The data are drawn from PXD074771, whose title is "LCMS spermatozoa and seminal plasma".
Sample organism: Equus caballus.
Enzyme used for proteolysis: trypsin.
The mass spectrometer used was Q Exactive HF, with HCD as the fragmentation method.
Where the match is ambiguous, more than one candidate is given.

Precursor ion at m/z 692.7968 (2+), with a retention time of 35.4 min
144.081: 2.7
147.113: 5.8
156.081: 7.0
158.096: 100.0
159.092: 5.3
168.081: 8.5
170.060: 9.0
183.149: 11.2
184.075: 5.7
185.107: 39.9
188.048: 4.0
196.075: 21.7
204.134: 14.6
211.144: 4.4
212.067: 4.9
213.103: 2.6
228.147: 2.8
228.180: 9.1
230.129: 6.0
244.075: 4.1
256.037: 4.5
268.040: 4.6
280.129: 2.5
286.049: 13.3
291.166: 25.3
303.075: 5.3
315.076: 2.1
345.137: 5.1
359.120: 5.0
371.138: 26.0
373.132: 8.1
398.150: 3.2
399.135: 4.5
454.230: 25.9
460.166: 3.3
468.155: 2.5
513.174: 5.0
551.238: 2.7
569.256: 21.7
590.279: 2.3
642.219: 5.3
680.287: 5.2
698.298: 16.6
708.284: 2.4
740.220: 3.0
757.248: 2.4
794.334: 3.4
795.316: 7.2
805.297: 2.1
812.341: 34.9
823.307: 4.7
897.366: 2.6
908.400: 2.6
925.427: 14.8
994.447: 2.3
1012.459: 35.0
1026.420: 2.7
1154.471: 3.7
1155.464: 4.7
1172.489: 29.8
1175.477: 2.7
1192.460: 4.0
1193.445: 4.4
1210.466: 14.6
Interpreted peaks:
  147.113 y1
  204.134 y2
  291.166 y3
  454.230 y4
  569.256 y5
  698.298 y6
  812.341 y7
  925.427 y8
  1012.459 y9
  1172.489 y10
  213.103 b1
  373.132 b2
  460.166 b3
  680.287 y6-18
  794.334 y7-18
  795.316 y7-17
  908.400 y8-17
  994.447 y9-18
  1154.471 y10-18
  1155.464 y10-17
  185.107 a1
  345.137 a2
  359.120 int NED
  159.092 W immonium
Proposed peptide: (+26)-WC(cam)SLNEDYSGK
Match confidence: medium